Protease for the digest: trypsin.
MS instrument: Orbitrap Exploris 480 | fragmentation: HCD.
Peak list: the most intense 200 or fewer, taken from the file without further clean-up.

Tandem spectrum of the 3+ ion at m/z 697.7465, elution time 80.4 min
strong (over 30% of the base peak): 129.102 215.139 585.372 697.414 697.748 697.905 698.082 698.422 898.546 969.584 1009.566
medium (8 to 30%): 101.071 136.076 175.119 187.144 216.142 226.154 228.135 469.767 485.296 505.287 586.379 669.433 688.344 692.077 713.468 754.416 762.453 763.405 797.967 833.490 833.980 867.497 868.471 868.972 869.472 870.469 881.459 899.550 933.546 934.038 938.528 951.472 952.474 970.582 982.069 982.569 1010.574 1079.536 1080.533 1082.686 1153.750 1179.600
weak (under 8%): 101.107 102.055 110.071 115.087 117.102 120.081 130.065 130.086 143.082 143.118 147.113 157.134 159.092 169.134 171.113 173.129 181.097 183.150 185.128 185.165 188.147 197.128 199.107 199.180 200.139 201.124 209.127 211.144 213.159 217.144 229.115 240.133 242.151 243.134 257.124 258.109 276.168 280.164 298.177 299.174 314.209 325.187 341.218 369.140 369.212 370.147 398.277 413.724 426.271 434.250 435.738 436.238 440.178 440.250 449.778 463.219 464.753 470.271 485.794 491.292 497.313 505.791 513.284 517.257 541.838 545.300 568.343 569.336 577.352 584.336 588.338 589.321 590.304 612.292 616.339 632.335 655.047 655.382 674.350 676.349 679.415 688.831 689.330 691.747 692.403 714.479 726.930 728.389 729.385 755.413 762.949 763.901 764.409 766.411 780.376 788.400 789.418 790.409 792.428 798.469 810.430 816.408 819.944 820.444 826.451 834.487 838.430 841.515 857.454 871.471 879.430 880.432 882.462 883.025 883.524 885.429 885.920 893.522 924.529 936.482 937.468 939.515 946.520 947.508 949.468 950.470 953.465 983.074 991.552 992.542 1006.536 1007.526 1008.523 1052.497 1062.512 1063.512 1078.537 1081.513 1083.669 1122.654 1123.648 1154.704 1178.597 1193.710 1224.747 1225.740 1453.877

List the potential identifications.
KPTVAAADLAAIAGQKPVITR
Estimated probability: 0.99

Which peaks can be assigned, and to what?
y1+ (175.119), y2+ (276.168), y5+ (585.372), y6+ (713.468), y7+ (841.515), y8+ (898.546), y8++ (449.778), y9+ (969.584), y9++ (485.296), y10++ (541.838), y11++ (577.352), y12+ (1224.747), y14++ (726.930), y15++ (762.453), y16++ (797.967), y17++ (833.490), y18++ (883.025), y19++ (933.546), y20++ (982.069), y20+++ (655.047), b2+ (226.154), b4+ (426.271), b5+ (497.313), b6+ (568.343), b8+ (754.416), b9+ (867.497), b9++ (434.250), b10+ (938.528), b10++ (469.767), b11+ (1009.566), b11++ (505.287), b12+ (1122.654), y19-H2O++ (924.529), b2-NH3+ (209.127), b11-H2O+ (991.552), b11-NH3+ (992.542), b13-H2O++ (588.338), a1+ (101.107), a4+ (398.277), prec-H2O+++ (691.747), prec-NH3+++ (692.077), prec+++ (697.748), int(AA-CO) (115.087), int(AA) (143.082), int(VA-CO) (143.118), int(LA-CO) (157.134), int(PV-CO) (169.134), int(VA) (171.113), int(TV-CO) (173.129), int(PT-H2O) (181.097), int(LA) (185.128), int(VI-CO) (185.165), int(IT-CO) (187.144), int(PV) (197.128), int(PT) (199.107), int(TV) (201.124), int(VI) (213.159), int(IT) (215.139), int(VAA) (242.151), int(AGQ) (257.124), int(AAD) (258.109), int(PTV-H2O) (280.164), int(PTV) (298.177), int(VIT) (314.209), int(PTVA) (369.212), int(PTVAA) (440.250), imm Q (101.071), int(IT-CO) isotope (188.147), int(IT) isotope (216.142), int(IT) 2nd isotope (217.144), b10++ isotope (470.271), y9++ isotope (485.794), b11++ isotope (505.791), y5+ isotope (586.379), y20+++ isotope (655.382), prec+++ isotope (698.082), prec+++ 2nd isotope (698.422), b8+ isotope (755.413), y15++ isotope (762.949), y16++ isotope (798.469), y18++ isotope (883.524), y8+ isotope (899.550), y9+ isotope (970.582), y20++ isotope (982.569), y20++ 2nd isotope (983.074), b11+ isotope (1010.574), b12+ isotope (1123.648), y12+ isotope (1225.740)